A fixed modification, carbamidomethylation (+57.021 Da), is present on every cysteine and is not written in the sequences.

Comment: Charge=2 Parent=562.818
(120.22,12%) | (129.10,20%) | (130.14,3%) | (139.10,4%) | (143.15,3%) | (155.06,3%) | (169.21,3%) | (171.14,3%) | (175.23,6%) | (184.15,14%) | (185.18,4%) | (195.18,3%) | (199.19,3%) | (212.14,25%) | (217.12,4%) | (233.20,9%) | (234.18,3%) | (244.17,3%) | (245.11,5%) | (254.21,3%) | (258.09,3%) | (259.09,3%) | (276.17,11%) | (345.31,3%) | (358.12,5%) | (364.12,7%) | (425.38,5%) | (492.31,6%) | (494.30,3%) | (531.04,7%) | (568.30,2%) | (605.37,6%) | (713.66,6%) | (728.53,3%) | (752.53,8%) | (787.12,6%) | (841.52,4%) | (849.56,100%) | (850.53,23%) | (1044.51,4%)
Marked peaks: 175.23: y1+ | 752.53: y6+ | 849.56: y7+ | 425.38: y7++ | 276.17: b2+ | 258.09: b2-H2O+ | 259.09: b2-NH3+ | 120.22: Imm-F | 850.53: y7+ M+1
Assignment: M[Oxidation]KPFIFGIR, probability 99%
Modifications: oxidation on M1
Monoisotopic mass: 1123.6212 Da
Matched intensity: 49%
Bond coverage: 3 of 8
Precursor neutral mass: 1123.621 Da

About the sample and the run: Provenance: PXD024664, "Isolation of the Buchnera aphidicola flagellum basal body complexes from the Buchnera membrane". Source species: Buchnera aphidicola str. APS (Acyrthosiphon pisum). Recorded for this sample: strain: APS (symbiont of Acyrthosiphon pisum); material: Buchnera cells isolated from pea aphids; host: Acyrthosiphon pisum line LSR1, 4th instar. Proteins were subjected to digestion with trypsin. Recorded on Orbitrap Fusion. The fragment scans are low resolution (about ±0.5 m/z).